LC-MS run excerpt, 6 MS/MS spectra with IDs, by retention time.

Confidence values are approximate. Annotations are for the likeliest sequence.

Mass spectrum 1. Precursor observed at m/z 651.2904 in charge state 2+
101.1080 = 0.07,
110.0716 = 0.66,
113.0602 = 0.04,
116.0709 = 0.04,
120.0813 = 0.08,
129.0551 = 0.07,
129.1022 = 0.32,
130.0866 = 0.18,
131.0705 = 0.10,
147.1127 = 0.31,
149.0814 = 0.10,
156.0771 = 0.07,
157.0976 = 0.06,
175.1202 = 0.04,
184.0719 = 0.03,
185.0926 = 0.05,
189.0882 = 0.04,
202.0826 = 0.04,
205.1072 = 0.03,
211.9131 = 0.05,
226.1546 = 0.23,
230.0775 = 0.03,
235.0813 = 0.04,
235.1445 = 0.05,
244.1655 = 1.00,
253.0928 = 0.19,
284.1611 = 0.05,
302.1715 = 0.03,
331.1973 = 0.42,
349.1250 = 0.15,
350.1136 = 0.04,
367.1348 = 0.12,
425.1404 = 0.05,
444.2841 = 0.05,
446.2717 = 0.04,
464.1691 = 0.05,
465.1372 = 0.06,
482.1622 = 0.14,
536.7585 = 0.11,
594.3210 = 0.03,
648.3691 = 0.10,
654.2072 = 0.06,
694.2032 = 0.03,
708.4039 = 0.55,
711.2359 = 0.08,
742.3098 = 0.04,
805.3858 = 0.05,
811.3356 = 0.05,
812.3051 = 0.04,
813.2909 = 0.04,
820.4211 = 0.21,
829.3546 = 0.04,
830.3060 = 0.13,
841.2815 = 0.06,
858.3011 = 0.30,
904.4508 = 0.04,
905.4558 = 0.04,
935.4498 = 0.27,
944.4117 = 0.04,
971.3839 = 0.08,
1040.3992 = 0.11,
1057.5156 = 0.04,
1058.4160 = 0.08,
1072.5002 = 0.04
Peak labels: {"immonium K": 101.1080, "immonium H": 110.0716, "immonium F": 120.0813, "y1-H2O+": 129.1022, "y1-NH3+": 130.0866, "y1+": 147.1127, "SP-CO internal": 157.0976, "SP internal": 185.0926, "a2+": 202.0826, "y2-H2O+": 226.1546, "b2+": 230.0775, "y2+": 244.1655, "DH internal": 253.0928, "y3+": 331.1973, "b3-H2O+": 349.1250, "b3-NH3+": 350.1136, "b3+": 367.1348, "DHDG internal": 425.1404, "y4+": 444.2841, "b4-NH3+": 465.1372, "b4+": 482.1622, "y10++": 536.7585, "y6+": 648.3691, "b6+": 654.2072, "b7-NH3+": 694.2032, "b7+": 711.2359, "y8+": 820.4211, "a8+": 830.3060, "b8-NH3+": 841.2815, "b8+": 858.3011, "y9+": 935.4498, "b9+": 971.3839, "b10-H2O+": 1040.3992, "b10+": 1058.4160, "y10+": 1072.5002}
Candidates, best first:
1) NDHDGDGFISPK: confident
Mods: none
Molecular formula: C55H80N16O21
Explained intensity: 76%
Order not shown by the fragments: N1-D2, G5-D6

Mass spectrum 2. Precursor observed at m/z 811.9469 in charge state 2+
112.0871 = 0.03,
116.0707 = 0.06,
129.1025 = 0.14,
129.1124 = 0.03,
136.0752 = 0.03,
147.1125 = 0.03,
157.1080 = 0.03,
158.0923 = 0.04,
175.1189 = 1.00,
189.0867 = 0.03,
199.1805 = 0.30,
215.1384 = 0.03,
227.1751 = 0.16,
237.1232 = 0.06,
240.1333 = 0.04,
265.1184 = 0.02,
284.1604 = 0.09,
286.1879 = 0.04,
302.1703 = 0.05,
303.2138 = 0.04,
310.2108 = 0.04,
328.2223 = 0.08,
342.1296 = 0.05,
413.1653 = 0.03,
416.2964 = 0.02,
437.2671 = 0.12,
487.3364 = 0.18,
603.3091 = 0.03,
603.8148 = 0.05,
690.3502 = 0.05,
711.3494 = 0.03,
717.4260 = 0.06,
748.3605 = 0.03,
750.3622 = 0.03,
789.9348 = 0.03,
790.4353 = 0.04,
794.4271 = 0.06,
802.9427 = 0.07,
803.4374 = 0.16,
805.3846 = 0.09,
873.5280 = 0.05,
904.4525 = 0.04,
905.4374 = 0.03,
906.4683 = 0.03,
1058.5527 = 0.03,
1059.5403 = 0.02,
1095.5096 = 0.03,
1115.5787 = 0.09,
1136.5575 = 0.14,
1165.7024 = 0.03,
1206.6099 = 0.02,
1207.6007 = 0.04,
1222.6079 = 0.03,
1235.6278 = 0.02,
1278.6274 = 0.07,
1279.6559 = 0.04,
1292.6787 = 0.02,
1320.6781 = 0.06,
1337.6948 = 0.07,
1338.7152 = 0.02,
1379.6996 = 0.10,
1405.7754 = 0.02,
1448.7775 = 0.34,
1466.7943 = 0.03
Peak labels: {"immonium R-NH3": 112.0871, "immonium R": 129.1124, "immonium Y": 136.0752, "y1-H2O+": 157.1080, "y1-NH3+": 158.0923, "y1+": 175.1189, "a2+": 199.1805, "IT internal": 215.1384, "b2+": 227.1751, "TY-CO internal": 237.1232, "TY internal": 265.1184, "y2-NH3+": 286.1879, "y2+": 303.2138, "b3-H2O+": 310.2108, "b3+": 328.2223, "y3+": 416.2964, "y7++": 437.2671, "y4+": 487.3364, "y12-NH3++": 690.3502, "y6+": 717.4260, "b7+": 750.3622, "prec-H2O++": 802.9427, "prec-NH3++": 803.4374, "y7+": 873.5280, "b8+": 906.4683, "y9-NH3+": 1058.5527, "y10-NH3+": 1115.5787, "b10+": 1136.5575, "b11+": 1207.6007, "a12+": 1292.6787, "b12+": 1320.6781, "y12-NH3+": 1379.6996, "b13+": 1448.7775}
Candidates, best first:
1) LITYGSDRTEALKR: confident
Mods: none
Molecular formula: C70H119N21O23
Explained intensity: 72%
Order not shown by the fragments: Y4-D7, T9-E10

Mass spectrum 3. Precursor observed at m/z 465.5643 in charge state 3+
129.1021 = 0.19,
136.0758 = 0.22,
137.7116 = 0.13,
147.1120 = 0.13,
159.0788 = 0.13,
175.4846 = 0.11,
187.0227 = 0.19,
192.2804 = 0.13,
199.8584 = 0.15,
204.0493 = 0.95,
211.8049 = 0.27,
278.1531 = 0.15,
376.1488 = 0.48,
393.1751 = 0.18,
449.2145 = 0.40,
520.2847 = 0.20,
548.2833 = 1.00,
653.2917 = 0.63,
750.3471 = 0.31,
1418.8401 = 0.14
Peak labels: {"y1-H2O+": 129.1021, "immonium Y": 136.0758, "y1+": 147.1120, "y2+": 278.1531, "y3-NH3+": 376.1488, "y3+": 393.1751, "b3+": 449.2145, "a4+": 520.2847, "b4+": 548.2833, "y5+": 653.2917, "y6+": 750.3471}
Candidates, best first:
1) YREVPPPYDMK: confident
Mods: none
Molecular formula: C64H95N15O18S
Explained intensity: 64%
Order not shown by the fragments: Y1-E3, P7-Y8

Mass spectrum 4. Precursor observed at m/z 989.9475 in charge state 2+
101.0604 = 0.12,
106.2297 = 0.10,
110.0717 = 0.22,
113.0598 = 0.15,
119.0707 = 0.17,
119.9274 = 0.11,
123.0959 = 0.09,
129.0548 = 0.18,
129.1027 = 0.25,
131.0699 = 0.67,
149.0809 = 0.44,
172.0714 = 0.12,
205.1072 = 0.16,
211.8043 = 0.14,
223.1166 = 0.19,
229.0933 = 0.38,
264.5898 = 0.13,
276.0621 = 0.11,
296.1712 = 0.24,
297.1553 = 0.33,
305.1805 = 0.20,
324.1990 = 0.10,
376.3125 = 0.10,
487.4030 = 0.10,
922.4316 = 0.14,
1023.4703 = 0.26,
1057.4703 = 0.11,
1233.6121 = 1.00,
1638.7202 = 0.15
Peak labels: {"y1-H2O+": 129.1027, "b2+": 172.0714, "b3+": 229.0933, "y3+": 305.1805, "y8+": 922.4316, "y9+": 1023.4703, "b10+": 1057.4703, "y11+": 1233.6121}
Candidates, best first:
1) GNGIDC[+57.0215]EPITSC[+57.0215]LEQTGK: fairly confident
Mods: carbamidomethylation on C6 and carbamidomethylation on C12
Molecular formula: C79H131N23O32S2
Explained intensity: 38%
Order not shown by the fragments: G1-N2, I4-E7, P8-I9, S11-Q15, T16-K18

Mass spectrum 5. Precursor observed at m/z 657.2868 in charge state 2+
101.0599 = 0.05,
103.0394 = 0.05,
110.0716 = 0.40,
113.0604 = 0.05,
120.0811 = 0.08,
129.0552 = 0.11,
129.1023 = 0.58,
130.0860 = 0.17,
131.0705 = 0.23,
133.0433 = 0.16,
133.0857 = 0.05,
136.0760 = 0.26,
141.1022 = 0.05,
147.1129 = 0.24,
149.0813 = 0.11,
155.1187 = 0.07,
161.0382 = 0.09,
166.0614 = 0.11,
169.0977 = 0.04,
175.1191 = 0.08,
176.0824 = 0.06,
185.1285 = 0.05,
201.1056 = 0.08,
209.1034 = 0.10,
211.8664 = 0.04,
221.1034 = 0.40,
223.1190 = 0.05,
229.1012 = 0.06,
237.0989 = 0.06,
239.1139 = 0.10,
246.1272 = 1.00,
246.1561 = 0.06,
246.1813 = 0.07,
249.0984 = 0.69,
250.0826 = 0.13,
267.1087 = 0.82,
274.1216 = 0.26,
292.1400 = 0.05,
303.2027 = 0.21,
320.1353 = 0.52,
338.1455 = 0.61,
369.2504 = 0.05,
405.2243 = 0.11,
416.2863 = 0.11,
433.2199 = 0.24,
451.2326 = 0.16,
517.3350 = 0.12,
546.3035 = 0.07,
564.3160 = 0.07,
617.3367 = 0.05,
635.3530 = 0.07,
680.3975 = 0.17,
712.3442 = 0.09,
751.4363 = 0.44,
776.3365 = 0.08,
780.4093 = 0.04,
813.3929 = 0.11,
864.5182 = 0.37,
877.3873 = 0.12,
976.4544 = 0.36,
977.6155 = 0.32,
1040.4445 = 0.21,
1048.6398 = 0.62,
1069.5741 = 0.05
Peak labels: {"immonium F": 120.0811, "a1+": 133.0433, "immonium Y": 136.0760, "y1+": 175.1191, "a2+": 246.1272, "b2+": 274.1216, "y6-CH4SO+": 712.3442, "y6+": 776.3365, "y7-CH4SO+": 813.3929, "y7+": 877.3873, "y8-CH4SO+": 976.4544, "y8+": 1040.4445}
Candidates, best first:
1) C[+57.0215]IYTSYFM[+15.9949]GR: fairly confident
Mods: carbamidomethylation on C1 and oxidation on M8
Molecular formula: C58H84N14O17S2
Explained intensity: 23%
Order not shown by the fragments: C1-I2, S5-G9
Further peaks fit a co-eluting peptide: EHALLAYTLGVK (2+, m/z 657.87): y1+ 147.1129, y2+ 246.1813, b2+ 267.1087, y3+ 303.2027, b3+ 338.1455, y4+ 416.2863, b4+ 451.2326, y5+ 517.3350, b5+ 564.3160, b6+ 635.3530, y6+ 680.3975, y7+ 751.4363, y8+ 864.5182, y10+ 1048.6398

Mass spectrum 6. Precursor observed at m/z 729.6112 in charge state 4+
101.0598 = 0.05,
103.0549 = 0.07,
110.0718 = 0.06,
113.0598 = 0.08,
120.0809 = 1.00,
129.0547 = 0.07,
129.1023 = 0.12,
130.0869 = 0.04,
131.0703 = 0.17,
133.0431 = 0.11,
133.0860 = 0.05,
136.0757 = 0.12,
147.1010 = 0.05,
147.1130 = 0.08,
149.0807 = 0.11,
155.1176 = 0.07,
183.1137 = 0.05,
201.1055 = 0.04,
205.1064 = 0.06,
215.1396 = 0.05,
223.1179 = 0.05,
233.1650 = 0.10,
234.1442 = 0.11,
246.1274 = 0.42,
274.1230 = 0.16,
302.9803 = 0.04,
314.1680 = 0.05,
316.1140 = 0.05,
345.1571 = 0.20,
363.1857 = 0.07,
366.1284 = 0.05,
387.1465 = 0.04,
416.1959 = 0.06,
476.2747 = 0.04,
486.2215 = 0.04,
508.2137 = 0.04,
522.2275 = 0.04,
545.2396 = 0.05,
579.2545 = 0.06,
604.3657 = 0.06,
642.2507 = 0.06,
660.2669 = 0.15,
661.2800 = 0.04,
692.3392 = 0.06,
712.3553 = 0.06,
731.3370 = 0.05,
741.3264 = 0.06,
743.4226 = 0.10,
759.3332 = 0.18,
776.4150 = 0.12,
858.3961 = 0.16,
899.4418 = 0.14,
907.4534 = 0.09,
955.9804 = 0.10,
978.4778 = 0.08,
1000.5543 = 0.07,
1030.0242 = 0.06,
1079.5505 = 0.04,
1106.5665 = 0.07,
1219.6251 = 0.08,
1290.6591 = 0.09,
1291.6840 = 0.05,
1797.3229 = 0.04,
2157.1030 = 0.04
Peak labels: {"immonium H": 110.0718, "immonium F": 120.0809, "y1-H2O+": 129.1023, "y1-NH3+": 130.0869, "a1+": 133.0431, "y1+": 147.1130, "y2+": 234.1442, "a2+": 246.1274, "b2+": 274.1230, "DVV internal": 314.1680, "AED internal": 316.1140, "b3+": 345.1571, "y3+": 363.1857, "b4+": 416.1959, "y4+": 476.2747, "PDTHA internal": 522.2275, "b5+": 545.2396, "y5+": 604.3657, "b6-H2O+": 642.2507, "b6+": 660.2669, "a7+": 731.3370, "b7-H2O+": 741.3264, "b7+": 759.3332, "y7+": 776.4150, "b8+": 858.3961, "y17++": 899.4418, "y8+": 907.4534, "y18++": 955.9804, "y9+": 978.4778, "y10+": 1106.5665, "y11+": 1219.6251, "y12+": 1290.6591, "y20+": 2157.1030}
Candidates, best first:
1) C[+57.0215]LAAEDVVFIGPDTHAIQAMGDKIESK: confident
Mods: carbamidomethylation on C1
Molecular formula: C126H203N33O42S2
Explained intensity: 68%
Order not shown by the fragments: C1-L2, G11-H15, G21-D22

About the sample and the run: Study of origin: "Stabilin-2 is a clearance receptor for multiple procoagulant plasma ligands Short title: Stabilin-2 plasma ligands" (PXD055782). Sample organism: Homo sapiens. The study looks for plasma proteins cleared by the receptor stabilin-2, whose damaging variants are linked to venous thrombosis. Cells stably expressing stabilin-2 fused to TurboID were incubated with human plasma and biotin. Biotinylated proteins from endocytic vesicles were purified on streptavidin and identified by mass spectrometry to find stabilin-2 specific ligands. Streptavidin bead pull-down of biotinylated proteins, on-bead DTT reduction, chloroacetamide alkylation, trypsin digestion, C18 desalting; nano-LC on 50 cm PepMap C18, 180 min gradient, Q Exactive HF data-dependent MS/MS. The sample: material: cultured cells incubated with human plasma; treatment: human plasma and biotin (TurboID proximity labeling); extract: streptavidin pull-down of biotinylated proteins. The proteins underwent trypsin digestion. Fragmentation was done with HCD.